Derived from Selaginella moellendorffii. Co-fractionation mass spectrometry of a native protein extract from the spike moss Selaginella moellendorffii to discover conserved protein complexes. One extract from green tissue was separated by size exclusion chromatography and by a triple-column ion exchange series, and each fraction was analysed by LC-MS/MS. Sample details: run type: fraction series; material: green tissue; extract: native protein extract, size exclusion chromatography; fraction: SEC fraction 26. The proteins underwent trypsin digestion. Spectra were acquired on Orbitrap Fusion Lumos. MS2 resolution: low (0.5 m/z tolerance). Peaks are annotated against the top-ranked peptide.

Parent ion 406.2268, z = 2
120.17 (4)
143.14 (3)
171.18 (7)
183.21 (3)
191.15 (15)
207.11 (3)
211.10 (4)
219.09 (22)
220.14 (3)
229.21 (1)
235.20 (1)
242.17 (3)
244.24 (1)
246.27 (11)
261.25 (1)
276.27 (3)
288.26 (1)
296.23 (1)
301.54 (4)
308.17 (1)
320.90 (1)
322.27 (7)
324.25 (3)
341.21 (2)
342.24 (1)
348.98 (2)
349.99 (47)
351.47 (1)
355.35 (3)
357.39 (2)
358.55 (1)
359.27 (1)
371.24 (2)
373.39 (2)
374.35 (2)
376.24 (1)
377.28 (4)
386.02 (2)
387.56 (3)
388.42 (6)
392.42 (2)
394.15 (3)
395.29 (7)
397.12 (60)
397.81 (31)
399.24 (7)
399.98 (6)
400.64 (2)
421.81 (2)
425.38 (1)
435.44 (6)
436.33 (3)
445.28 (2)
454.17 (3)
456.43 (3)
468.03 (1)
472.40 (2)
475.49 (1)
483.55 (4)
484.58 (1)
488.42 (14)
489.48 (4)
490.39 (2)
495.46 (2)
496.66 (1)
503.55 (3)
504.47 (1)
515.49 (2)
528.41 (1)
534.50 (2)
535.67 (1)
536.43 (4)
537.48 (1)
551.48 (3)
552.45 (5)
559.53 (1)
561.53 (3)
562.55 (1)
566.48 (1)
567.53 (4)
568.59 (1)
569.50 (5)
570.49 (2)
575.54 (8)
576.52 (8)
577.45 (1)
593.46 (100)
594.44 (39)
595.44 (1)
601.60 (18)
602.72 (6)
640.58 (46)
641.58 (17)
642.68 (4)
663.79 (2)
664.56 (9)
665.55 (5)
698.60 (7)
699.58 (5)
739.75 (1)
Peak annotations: 322.27 y2 +FR; 435.44 y3 +L; 536.43 y4 +T; 593.46 y5 +G; 664.56 y6 +A; 219.09 b2 +FA; 276.27 b3 +G; 377.28 b4 +T; 576.52 y5-NH3; 472.40 b5-H2O; 191.15 a2; 397.12 precursor-H2O++; 537.48 y4 isotope; 577.45 y5-NH3 isotope; 594.44 y5 isotope
Peptide: FAGTLFR
Confidence in the match: high, 95%
Calculated monoisotopic mass: 810.4388 Da
Error: +0.3 ppm
Intensity explained: 42%
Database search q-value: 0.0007
Order taken from the database: F6-R7